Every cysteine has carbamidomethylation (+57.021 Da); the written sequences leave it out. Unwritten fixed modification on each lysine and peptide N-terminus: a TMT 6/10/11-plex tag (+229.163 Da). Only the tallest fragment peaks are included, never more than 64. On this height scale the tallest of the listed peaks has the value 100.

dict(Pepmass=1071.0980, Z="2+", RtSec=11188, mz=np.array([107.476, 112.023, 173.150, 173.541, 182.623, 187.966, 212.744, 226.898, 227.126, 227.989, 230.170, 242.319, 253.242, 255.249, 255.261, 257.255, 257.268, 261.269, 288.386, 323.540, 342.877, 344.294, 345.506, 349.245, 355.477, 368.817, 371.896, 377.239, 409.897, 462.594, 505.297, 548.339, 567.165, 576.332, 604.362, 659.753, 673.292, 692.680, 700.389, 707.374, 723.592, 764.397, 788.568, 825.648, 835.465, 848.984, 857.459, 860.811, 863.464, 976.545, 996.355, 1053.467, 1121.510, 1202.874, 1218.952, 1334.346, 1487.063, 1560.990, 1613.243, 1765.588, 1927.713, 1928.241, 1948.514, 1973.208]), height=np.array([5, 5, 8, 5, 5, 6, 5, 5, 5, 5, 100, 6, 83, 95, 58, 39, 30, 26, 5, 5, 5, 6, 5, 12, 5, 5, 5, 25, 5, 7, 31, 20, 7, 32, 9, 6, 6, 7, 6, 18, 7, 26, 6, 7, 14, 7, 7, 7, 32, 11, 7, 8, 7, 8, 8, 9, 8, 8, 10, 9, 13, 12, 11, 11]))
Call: FQAMGVIIAETFNKN
Match confidence: very strong
PTMs: only the fixed ones; Formula: C92[13C]8H159N21[15N]2O26S; Explained intensity: 34%; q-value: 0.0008; Organism: Cyprinodon variegatus; Residues whose order the peaks leave open: I8-F12, N13-N15
Assignments: 604.362 is y3; 377.239 is b1; 505.297 is b2; 576.332 is b3; 707.374 is b4; 764.397 is b5; 863.464 is b6; 976.545 is b7; 349.245 is a1; 548.339 is a3; 835.465 is a6; 230.170 is intact tag

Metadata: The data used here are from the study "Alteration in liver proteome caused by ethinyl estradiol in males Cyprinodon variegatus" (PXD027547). The analysed material came from Cyprinodon variegatus. Recorded for this sample: run type: fraction series; material: liver; sex: male; TMT mix: 5 ethinyl estradiol 100 ng/L pools and 5 solvent control (DMSO) pools; time: 7 days exposure. Digestion protease: trypsin. Note that the instrument was LTQ Orbitrap Elite.